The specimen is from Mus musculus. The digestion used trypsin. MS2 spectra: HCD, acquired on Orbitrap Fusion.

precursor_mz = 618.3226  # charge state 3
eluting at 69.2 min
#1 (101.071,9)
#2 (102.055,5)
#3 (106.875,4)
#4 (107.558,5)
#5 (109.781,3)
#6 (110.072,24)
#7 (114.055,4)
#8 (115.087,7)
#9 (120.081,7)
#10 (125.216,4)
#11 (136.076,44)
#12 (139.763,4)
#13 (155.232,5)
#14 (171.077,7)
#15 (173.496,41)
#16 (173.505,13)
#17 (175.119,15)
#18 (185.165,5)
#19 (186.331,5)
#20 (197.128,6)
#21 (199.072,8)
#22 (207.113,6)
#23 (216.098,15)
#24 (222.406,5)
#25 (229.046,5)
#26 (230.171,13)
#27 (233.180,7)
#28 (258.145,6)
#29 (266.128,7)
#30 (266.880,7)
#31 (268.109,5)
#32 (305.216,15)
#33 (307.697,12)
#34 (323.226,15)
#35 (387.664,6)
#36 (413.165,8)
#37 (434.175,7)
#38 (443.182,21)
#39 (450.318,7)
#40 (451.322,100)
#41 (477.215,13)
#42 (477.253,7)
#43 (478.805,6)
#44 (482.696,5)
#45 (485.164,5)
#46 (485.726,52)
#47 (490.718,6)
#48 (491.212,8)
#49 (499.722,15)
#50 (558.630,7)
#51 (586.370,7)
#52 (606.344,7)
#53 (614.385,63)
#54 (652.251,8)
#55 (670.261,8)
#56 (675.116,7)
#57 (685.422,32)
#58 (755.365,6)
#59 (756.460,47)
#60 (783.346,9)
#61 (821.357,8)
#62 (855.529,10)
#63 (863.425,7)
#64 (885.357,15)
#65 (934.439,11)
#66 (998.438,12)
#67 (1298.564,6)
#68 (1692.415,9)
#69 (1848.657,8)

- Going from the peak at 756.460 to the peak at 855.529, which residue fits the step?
  The spacing of 99.069 matches valine (V), whose residue mass is 99.068.

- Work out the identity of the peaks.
  451.322 -> y1+ +K[TMTpro] | 614.385 -> y2+ +Y | 307.697 -> y2++ | 685.422 -> y3+ +A | 756.460 -> y4+ +A | 855.529 -> y5+ +V | 216.098 -> b2+ +TN | 885.357 -> b7+ | 443.182 -> b7++ | 998.438 -> b8+ +L | 499.722 -> b8++ | 199.072 -> b2-NH3+ | 821.357 -> b7-CH4SO+ | 434.175 -> b7-H2O++ | 934.439 -> b8-CH4SO+ | 490.718 -> b8-H2O++ | 491.212 -> b8-NH3++ | 266.128 -> internal-HQ | 101.071 -> imm Q | 102.055 -> imm E | 110.072 -> imm H | 136.076 -> imm Y | 305.216 -> cleaved tag

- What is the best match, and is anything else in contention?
  TNEQM[Oxidation]HQLVAAYK[TMTpro] (prob. 0.99)

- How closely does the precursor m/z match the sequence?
  Against the calculated m/z of 618.3231, the error is -0.8 ppm.